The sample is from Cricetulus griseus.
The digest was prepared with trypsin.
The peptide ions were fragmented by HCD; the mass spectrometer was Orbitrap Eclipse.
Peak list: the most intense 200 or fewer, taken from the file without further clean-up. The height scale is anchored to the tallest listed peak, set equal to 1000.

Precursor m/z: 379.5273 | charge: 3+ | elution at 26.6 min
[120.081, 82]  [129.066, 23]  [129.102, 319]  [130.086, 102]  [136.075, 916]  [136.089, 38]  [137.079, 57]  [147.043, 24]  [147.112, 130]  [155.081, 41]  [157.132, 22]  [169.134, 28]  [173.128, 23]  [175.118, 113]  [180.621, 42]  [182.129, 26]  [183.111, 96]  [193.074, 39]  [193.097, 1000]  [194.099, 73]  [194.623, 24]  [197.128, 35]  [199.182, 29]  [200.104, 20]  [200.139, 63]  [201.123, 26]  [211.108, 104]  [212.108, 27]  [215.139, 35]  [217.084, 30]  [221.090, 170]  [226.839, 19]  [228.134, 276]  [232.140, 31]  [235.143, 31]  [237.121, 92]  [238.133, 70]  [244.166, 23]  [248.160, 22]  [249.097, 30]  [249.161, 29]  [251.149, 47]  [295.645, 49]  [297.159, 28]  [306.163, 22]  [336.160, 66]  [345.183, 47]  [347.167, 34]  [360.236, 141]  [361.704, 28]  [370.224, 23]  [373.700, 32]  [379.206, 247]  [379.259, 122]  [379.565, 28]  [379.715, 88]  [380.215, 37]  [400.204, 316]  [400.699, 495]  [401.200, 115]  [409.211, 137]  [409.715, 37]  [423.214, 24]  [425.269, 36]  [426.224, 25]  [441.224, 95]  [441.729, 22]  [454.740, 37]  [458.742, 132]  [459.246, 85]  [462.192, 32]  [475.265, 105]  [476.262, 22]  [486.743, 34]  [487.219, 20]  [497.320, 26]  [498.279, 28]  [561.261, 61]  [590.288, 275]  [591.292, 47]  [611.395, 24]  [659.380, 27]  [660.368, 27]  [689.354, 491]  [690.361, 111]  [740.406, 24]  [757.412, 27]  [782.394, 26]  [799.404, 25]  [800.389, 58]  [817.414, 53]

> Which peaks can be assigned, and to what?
[(147.112, "y1 +K"), (360.236, "y3 +GR"), (180.621, "y3++"), (475.265, "y4 +D"), (238.133, "y4++"), (590.288, "y5 +D"), (295.645, "y5++"), (689.354, "y6 +V"), (345.183, "y6++"), (817.414, "y7 +Q"), (409.211, "y7++"), (458.742, "y8++ +V"), (306.163, "y8+++"), (221.090, "b2 +GY"), (129.102, "y1-H2O"), (130.086, "y1-NH3"), (799.404, "y7-H2O"), (800.389, "y7-NH3"), (400.204, "y7-H2O++"), (400.699, "y7-NH3++"), (487.219, "b9-NH3++"), (193.097, "a2"), (200.139, "internal VQ-CO"), (228.134, "internal VQ"), (136.075, "imm Y"), (137.079, "imm Y 13C"), (194.099, "a2 13C"), (401.200, "y7-NH3++ 13C"), (409.715, "y7++ 13C"), (459.246, "y8++ 13C"), (591.292, "y5 13C"), (690.361, "y6 13C")]

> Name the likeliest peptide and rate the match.
#1 GYVQVDDGRK | confident